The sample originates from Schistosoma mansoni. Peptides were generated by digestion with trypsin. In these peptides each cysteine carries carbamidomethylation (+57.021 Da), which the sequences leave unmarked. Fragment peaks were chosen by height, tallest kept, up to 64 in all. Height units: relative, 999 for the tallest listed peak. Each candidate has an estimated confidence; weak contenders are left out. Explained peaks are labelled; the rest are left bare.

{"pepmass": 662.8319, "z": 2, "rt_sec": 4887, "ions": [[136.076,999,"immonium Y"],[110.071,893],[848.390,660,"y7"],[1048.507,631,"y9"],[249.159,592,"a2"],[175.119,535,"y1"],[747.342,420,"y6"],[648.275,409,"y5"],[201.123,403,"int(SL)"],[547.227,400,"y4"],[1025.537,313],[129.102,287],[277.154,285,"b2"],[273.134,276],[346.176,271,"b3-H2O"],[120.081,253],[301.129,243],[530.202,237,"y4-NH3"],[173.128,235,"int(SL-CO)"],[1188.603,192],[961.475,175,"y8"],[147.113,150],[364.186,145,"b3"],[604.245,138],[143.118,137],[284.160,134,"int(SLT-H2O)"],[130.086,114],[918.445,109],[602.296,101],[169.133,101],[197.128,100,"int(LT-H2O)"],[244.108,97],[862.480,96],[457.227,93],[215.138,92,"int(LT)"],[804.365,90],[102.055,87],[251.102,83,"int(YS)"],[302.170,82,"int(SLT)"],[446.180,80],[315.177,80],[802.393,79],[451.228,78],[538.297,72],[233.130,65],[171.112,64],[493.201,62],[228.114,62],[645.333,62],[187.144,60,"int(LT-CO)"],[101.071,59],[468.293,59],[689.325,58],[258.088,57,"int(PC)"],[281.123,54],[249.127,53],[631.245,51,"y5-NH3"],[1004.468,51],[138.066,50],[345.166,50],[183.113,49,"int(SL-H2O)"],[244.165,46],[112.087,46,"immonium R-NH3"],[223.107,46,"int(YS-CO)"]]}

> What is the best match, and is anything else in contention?
LYSLTVTPCDR, probability 0.99

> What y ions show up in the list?
y1, y4, y5, y6, y7, y8 and y9.

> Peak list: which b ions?
b2 and b3.

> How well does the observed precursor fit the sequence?
We calculate m/z 662.8319, so the error is 0.0 ppm.